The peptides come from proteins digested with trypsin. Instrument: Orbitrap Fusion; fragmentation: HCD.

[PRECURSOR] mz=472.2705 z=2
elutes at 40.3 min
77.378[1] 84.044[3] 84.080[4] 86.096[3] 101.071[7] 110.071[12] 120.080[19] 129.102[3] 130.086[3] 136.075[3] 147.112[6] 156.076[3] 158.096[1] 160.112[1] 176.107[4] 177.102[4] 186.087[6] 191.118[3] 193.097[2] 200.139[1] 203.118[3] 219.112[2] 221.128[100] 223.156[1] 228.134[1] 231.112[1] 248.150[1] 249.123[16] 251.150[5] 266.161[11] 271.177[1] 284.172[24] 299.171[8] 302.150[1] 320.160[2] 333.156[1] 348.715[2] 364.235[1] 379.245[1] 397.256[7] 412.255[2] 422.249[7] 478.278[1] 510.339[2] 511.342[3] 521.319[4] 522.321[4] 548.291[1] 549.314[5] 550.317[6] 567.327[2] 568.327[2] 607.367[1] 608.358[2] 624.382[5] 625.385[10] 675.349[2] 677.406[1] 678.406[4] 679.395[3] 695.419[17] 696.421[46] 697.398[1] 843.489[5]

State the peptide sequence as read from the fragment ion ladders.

The 2+ precursor at m/z 472.2705 corresponds to a neutral mass of 942.526 Da.

The y ions, taken from the C-terminus, build up from water plus a proton (19.018):
y1 147.112: +128.094 = K
y2 284.172: +137.060 = H
y3 397.256: +113.084 = L/I
y4 510.339: +113.083 = L/I
y5 624.382: +114.043 = N
y6 695.419: +71.037 = A
Last y -> MH+ (whole peptide): 248.11 = a gap, perhaps F + T

b series, N-terminal end first, starting from the mass of a proton (1.007):
b2 249.123: +248.116 = a gap, perhaps F + T
b3 320.160: +71.037 = A

These steps get as far as <248.116>ANLLHK, leaving the gaps open. L = Leu or Ile.

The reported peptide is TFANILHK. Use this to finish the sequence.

248.116 = TF (calculated 248.116)
Its calculated mass is 942.529 Da, and the precursor gives 942.526.

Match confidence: 99%
Labelled peaks:
  147.112 y1
  284.172 y2
  397.256 y3
  510.339 y4
  624.382 y5
  695.419 y6
  249.123 b2
  320.160 b3
  129.102 y1-H2O
  130.086 y1-NH3
  266.161 y2-H2O
  379.245 y3-H2O
  231.112 b2-H2O
  302.150 b3-H2O
  221.128 a2
  186.087 internal AN
  191.118 internal FA-CO
  200.139 internal NI-CO
  219.112 internal FA
  223.156 internal LH-CO
  228.134 internal NI
  251.150 internal LH
  299.171 internal ANI
  333.156 internal FAN
  364.235 internal ILH
  412.255 internal ANIL
  478.278 internal NILH
  84.080 imm. K-NH3
  86.096 imm. L/I
  110.071 imm. H
  120.080 imm. F